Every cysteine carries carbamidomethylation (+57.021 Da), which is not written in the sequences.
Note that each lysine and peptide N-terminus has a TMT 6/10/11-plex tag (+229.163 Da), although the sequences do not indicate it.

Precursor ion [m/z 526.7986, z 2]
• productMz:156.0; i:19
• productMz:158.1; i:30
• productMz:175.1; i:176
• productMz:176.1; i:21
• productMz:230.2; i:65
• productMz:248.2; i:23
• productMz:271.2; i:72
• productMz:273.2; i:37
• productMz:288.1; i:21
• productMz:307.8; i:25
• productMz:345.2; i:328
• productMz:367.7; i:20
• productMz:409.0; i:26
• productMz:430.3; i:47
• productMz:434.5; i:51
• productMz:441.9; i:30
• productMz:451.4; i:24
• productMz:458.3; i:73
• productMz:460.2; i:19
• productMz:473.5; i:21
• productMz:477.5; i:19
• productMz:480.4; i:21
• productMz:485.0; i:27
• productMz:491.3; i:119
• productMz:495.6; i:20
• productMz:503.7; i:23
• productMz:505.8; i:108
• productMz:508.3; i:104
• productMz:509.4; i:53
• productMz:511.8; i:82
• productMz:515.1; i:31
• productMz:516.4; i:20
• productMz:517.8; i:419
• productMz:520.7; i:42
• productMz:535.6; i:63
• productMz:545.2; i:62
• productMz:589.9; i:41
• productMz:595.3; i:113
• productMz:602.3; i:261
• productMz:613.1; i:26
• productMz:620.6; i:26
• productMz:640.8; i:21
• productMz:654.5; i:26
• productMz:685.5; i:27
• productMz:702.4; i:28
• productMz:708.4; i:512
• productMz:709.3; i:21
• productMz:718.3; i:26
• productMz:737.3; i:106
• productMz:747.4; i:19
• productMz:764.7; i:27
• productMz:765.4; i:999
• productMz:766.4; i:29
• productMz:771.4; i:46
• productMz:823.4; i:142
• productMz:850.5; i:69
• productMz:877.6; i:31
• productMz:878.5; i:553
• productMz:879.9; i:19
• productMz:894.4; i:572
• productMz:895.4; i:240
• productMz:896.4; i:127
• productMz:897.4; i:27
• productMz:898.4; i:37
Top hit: DLSGYIR, very high, 99%
Monoisotopic mass: 1051.5865 Da | Precursor error: -3.7 ppm | Backbone bonds with an ion: 6 of 6 | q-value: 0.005
Matched peaks: 765.4 b5, 878.5 b6, 708.4 y6, 517.8 precursor-H2O^2, 345.2 b1, 602.3 b4, 175.1 y1, 491.3 y4-NH3, 595.3 y5, 737.3 a5, 508.3 y4, 458.3 b2, 271.2 y2-NH3, 850.5 a6, 545.2 b3, 430.3 a2, 158.1 y1-NH3, 766.4 b5 iso1, 451.4 y3, 288.1 y2, 709.3 y6 iso1, 747.4 b5-H2O

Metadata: organism=Rattus norvegicus. Sample conditions: strain: Han Wistar (RjHan:WI); time: 12 weeks on diet; diet: CDAA and CSAA animals mixed in one TMT plex. The enzyme used for digestion was trypsin. The mass spectrometer used was Orbitrap Fusion Lumos, with CID as the fragmentation method. Fragment tolerance: 0.5 m/z.